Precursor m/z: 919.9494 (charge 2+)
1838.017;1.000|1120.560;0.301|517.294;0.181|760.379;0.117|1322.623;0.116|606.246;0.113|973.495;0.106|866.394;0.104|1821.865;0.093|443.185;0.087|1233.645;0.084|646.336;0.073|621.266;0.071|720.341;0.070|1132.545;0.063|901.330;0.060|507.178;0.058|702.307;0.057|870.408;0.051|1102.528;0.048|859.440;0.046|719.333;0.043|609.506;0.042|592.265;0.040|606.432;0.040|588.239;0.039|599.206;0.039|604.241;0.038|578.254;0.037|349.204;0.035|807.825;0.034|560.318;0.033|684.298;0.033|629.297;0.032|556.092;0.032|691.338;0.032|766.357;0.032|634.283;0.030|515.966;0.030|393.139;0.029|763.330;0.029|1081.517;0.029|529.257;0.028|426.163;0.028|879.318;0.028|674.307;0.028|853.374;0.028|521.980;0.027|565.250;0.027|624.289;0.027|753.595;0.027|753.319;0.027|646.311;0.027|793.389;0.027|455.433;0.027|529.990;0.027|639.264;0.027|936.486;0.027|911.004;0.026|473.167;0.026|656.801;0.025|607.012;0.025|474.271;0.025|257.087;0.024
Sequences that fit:
1. VNNDYIFNVNEPATTK | firm
PTMs: none | Precursor mass error: -0.2 ppm | Cleavages seen: 10 of 15 | Precursor neutral mass: 1837.884 Da
Ion assignments: 349.204 [y3], 517.294 [y5], 646.336 [y6], 760.379 [y7], 859.440 [y8], 973.495 [y9], 1120.560 [y10], 1233.645 [y11], 870.408 [y15 2+], 443.185 [b4], 606.246 [b5], 719.333 [b6], 866.394 [b7], 629.297 [y6-NH3], 1102.528 [y10-H2O], 426.163 [b4-NH3], 588.239 [b5-H2O], 702.307 [b6-NH3], 578.254 [a5], 691.338 [a6], 393.139 [internal-NDY], 474.271 [internal-IFNV], 507.178 [internal-NNDY]

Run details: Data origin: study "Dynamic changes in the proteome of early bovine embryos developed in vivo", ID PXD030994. The sample originates from Bos taurus. The sample: strain: Holstein (donor dams); material: pooled embryos; setting: developed in vivo; time: 8-12 cell stage. The sample was digested using trypsin. The instrument in this experiment was timsTOF Pro.